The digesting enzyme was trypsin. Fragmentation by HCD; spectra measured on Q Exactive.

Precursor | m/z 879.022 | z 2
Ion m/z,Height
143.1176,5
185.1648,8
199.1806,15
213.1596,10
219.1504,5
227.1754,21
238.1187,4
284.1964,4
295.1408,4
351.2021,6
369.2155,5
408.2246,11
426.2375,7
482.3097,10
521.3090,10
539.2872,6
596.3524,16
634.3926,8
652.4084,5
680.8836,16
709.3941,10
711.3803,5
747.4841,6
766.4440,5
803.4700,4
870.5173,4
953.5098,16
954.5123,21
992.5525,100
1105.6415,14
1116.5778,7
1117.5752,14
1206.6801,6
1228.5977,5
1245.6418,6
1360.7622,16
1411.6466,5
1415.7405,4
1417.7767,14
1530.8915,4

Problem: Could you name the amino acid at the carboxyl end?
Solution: R, that is, arginine.

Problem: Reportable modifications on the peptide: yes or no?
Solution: No.

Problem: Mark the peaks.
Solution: 482.3097 y4, 596.3524 y5, 711.3803 y6, 992.5525 y9, 1105.6415 y10, 1206.6801 y11, 1360.7622 y13, 680.8836 y13^2+, 1417.7767 y14, 709.3941 y14^2+, 227.1754 b2, 652.4084 b7, 634.3926 b7-H2O, 747.4841 b8-H2O, 199.1806 a2, 284.1964 internal LLG, 369.2155 internal PGTL

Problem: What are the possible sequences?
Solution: {"ILLGPGTLPALDNPPIR": 0.99}
Likely co-fragmented peptide: VLEGLQYPFAVTSFGK/2 at m/z 878.47, with 213.1596 b2, 351.2021 y3, 539.2872 y5, 953.5098 y9, 1116.5778 y10